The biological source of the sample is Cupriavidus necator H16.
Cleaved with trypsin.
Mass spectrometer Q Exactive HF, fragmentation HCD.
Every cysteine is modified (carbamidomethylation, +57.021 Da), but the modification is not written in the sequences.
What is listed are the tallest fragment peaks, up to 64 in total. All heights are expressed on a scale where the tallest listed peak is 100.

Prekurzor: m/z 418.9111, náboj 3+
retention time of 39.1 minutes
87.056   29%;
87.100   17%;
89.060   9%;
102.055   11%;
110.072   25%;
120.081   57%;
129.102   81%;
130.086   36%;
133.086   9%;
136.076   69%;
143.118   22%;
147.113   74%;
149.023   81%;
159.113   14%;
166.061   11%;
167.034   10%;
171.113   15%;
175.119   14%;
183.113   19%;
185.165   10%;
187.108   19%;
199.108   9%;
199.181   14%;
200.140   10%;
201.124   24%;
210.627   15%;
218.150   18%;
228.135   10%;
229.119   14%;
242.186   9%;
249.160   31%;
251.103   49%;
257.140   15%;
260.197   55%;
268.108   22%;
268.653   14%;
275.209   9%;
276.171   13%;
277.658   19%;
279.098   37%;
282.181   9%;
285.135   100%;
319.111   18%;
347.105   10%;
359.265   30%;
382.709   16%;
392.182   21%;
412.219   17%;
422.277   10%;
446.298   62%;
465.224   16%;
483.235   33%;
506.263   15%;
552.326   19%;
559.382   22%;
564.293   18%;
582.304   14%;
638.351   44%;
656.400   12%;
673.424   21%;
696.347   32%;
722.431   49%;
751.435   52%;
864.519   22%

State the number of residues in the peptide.
It contains 11 residues.

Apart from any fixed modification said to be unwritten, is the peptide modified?
Negative.

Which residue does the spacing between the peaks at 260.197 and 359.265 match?
Observed difference: 99.068. Matching residue: valine (V). Residue mass: 99.068.

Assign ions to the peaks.
87.06 (imm. N); 110.07 (imm. H); 120.08 (imm. F); 129.10 (y1-H2O); 130.09 (y1-NH3); 147.11 (y1); 242.19 (y2-H2O); 257.14 (a2); 260.20 (y2); 285.14 (b2); 359.27 (y3); 412.22 (internal PTVN); 446.30 (y4); 465.22 (b4-H2O); 483.24 (b4); 559.38 (y5); 564.29 (b5-H2O); 582.30 (b5); 656.40 (y6-NH3); 673.42 (y6); 696.35 (b6)

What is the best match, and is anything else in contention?
FHPTVNLSVLK
How sure: 0.99

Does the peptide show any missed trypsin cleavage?
Missed cleavages: none.